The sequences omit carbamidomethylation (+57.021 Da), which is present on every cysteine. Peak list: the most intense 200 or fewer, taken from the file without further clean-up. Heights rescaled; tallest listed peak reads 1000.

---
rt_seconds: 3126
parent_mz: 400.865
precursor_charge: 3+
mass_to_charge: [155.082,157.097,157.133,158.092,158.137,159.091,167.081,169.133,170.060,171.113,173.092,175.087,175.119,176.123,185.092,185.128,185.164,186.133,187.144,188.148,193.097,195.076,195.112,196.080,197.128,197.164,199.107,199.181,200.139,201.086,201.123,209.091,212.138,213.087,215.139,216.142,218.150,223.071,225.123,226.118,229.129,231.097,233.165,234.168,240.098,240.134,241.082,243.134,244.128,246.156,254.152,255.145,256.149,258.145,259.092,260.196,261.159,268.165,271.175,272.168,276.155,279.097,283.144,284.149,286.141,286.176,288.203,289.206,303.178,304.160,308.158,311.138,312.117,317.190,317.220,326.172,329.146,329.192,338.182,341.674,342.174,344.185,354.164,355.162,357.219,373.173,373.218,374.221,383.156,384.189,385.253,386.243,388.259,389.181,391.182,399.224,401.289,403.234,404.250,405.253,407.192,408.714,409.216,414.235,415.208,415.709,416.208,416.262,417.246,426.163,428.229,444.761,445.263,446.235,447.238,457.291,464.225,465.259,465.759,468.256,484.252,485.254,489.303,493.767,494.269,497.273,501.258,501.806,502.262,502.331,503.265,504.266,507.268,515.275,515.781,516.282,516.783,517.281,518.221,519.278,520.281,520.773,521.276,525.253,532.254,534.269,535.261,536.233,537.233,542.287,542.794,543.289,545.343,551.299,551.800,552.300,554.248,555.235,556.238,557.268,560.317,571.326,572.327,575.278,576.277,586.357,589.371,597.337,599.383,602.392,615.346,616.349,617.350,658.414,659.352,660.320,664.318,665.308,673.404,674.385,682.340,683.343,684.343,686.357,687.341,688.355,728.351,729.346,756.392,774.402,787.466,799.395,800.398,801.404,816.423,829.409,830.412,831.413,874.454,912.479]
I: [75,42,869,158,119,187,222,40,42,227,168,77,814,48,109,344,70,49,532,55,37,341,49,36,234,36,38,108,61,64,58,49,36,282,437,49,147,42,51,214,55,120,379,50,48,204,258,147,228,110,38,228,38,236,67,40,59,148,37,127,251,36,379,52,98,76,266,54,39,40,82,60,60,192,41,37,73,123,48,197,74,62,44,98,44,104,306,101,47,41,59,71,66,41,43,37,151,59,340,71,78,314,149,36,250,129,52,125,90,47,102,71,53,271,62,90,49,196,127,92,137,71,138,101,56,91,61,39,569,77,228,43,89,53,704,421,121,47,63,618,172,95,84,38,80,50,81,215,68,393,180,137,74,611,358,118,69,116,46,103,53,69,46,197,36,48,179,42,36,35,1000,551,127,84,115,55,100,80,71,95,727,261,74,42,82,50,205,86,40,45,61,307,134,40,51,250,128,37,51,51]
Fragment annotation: a(2) = 231.097, b(2)-H2O = 241.082, y(2)-H2O = 258.145, b(2) = 259.092, y(2) = 276.155, y(5)++ = 341.674, y(5)++ isotope = 342.174, a(3) = 344.185, b(3)-H2O = 354.164, y(3)-H2O = 386.243, y(3) = 404.250, y(3) isotope = 405.253, y(6)++ = 415.208, y(6)++ isotope = 415.709, y(6)++ 2nd isotope = 416.208, y(4) = 519.278, y(4) isotope = 520.281, y(5)-NH3 = 665.308, y(5) = 682.340, y(5) isotope = 683.343, y(5) 2nd isotope = 684.343, y(6) = 829.409, y(6) isotope = 830.412, y(6) 2nd isotope = 831.413
Likeliest peptide: EELFYDKEK
P(correct): 0.99
Explained intensity: 16%; Cleavages seen: 6 of 8; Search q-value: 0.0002; Taxon: Ruegeria pomeroyi; Order not shown by the fragments: E8-K9

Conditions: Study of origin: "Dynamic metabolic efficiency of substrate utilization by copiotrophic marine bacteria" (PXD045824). The study covers Alteromonas macleodii and Ruegeria pomeroyi DSS-3. Protein extracts, tryptic digest; trap and C18 Reprosil-Gold nanoLC column, 190 min formic acid/acetonitrile gradient; Orbitrap Fusion, orbitrap MS1 at 240000 resolution, data-dependent ion-trap MS/MS, label-free. The peptides result from digestion with trypsin. What were the spectra measured on? Orbitrap Fusion.